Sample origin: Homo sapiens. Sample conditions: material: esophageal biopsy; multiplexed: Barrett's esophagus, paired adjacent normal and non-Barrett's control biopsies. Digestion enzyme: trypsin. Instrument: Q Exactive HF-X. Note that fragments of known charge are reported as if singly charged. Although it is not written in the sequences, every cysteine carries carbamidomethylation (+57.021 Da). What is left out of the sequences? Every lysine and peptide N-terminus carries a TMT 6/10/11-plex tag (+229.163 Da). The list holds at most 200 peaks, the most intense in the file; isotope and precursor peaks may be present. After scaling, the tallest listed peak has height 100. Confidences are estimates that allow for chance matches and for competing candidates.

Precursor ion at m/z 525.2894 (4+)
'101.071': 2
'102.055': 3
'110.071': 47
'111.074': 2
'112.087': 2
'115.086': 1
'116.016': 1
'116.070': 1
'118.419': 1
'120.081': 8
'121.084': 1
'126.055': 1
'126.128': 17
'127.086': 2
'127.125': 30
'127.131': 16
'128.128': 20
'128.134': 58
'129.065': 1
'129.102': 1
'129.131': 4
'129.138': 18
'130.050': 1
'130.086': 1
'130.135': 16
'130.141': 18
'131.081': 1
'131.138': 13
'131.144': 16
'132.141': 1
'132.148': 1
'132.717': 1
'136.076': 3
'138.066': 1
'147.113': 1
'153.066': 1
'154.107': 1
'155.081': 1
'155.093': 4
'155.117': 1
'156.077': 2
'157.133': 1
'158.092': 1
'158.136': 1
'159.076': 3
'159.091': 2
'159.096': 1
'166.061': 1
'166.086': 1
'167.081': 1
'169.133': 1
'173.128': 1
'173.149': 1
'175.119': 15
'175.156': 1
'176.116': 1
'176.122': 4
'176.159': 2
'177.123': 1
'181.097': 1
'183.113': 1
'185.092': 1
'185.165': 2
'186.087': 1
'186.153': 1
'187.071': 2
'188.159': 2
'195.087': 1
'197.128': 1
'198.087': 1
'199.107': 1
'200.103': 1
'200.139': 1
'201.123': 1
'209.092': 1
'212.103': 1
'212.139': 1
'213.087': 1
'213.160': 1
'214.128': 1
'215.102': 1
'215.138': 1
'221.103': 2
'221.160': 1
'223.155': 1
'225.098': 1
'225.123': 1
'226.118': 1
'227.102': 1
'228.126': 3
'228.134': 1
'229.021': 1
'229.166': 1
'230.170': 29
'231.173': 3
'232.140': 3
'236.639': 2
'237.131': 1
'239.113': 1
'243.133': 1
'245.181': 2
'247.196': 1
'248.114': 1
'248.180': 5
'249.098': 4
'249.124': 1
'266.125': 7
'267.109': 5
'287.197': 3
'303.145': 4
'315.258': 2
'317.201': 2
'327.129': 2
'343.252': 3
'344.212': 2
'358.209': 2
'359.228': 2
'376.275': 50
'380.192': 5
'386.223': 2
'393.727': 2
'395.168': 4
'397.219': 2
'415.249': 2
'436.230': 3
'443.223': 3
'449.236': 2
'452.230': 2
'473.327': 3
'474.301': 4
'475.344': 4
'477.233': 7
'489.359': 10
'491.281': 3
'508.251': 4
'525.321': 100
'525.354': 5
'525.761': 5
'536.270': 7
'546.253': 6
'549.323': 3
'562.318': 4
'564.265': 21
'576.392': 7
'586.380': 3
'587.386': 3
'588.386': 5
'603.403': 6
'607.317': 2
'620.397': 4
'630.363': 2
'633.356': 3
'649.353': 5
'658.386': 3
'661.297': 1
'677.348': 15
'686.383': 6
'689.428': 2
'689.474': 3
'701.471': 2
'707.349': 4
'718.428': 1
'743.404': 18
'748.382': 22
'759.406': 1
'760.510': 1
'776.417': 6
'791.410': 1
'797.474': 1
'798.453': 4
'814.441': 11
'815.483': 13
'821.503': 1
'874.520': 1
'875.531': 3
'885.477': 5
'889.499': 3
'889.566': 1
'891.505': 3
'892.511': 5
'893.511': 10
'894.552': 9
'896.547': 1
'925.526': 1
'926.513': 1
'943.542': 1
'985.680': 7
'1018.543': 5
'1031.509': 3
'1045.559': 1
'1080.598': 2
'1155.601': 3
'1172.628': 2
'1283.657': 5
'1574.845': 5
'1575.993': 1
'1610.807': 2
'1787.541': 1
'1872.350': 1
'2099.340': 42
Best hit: SCSLVLEHQPDNIK
Est. probability: 99%
Modified residues: only the fixed ones
Elemental formula: C85[13C]8H154N22[15N]2O28S
Calculated monoisotopic mass: 2097.1294 Da
Precursor mass error: -0.4 ppm
Matched intensity: 53%
Cleavages seen: 13 of 13
Stretches of unproven order: none
Ion assignments: y1 376.275, y2 489.359, y2 2+ 245.181, y3 603.403, y4 718.428, y5 815.483, y6 943.542, y7 1080.598, b1 317.201, b2 477.233, b3 564.265, b4 677.348, b5 776.417, b6 889.499, b7 1018.543, b8 1155.601, b9 1283.657, y3-NH3 586.380, y5-H2O 797.474, y5-NH3 798.453, y6-H2O 925.526, y6-NH3 926.513, b3-H2O 546.253, a2 449.236, a3 536.270, a4 649.353, int. SL-CO 173.128, int. SL-H2O 183.113, int. PD-CO 185.092, int. LV-CO 185.165, int. NI-CO 200.139, int. SL 201.123, int. PD 213.087, int. LV 213.160, int. LE-CO 215.138, int. LE-H2O 225.123, int. QP 226.118, int. NI 228.134, int. EH-CO 239.113, int. LE 243.133, int. EH-H2O 249.098, int. HQ 266.125, int. EH 267.109, int. PDN 327.129, int. LEH 380.192, int. EHQ 395.168, int. LEHQ 508.251, immonium Q 101.071, immonium E 102.055, immonium H 110.071, intact tag 230.170, reporter 126.128, reporter 127.125, reporter 127.131, reporter 128.128, reporter 128.134, reporter 129.131, reporter 129.138, reporter 130.135, reporter 130.141, reporter 131.138, reporter 131.144, immonium H iso1 111.074, reporter iso1 132.141, reporter iso1 132.148, intact tag iso1 231.173